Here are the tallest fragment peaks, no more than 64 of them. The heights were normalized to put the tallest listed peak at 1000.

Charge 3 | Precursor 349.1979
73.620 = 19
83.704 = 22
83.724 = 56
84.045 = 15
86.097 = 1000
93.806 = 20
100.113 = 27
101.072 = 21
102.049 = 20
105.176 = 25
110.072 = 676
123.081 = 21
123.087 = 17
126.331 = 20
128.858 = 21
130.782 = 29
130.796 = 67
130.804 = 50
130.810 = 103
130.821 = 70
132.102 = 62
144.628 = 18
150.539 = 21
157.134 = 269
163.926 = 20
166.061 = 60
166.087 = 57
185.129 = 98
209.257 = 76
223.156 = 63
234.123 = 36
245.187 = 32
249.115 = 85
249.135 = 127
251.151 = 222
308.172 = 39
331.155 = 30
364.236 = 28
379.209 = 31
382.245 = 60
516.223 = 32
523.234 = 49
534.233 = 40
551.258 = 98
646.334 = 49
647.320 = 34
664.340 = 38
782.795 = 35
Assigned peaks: imm. L/I 86.10, imm. H 110.07, b2 251.15, b5 551.26, a2 223.16, y1 132.10, y3 382.25, b6-H2O 646.33, b5-NH3 534.23, int. GIH 308.17, b6 664.34, b6-NH3 647.32, y2 245.19, b3 379.21, y3-H2O 364.24, imm. Q 101.07, imm. Q-NH3 84.05
Sequence: IHQDGIHIL - 0.99
Mods: none; Formula: C47H76N14O13; Calculated mass: 1044.5716 Da; Precursor mass error: +0.2 ppm; Explained intensity: 61%; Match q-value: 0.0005; Protein's organism: Homo sapiens; Observed mass: 1044.572 Da

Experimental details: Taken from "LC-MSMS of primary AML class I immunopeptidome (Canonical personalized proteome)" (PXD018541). organism=Homo sapiens. Conditions of this sample: material: leukemic blasts; clinical group: acute myeloid leukemia; extract: MHC class I peptides. The peptides under study were measured in the absence of a protease digestion step. The data come from Q Exactive HF.